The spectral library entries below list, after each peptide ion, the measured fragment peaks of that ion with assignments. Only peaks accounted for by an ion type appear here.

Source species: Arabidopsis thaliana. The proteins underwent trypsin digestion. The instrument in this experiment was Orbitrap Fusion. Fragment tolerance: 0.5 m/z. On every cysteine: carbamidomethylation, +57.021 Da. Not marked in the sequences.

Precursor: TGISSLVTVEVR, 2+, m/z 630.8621
990.65|51 y9 13C, 989.61|100 y9, 971.58|9 y9-H2O, 903.61|17 y8 13C, 902.56|47 y8
816.56|14 y7 13C, 815.58|33 y7, 703.39|22 y6 13C, 702.45|58 y6, 604.45|9 y5 13C
603.44|51 y5, 502.40|15 y4, 428.29|10 b5-H2O, 385.27|9 y3-H2O, 341.11|13 b4-H2O
274.17|15 y2, 272.09|9 b3, 175.10|14 y1, 158.96|12 b2
Conf.: almost certain, 99%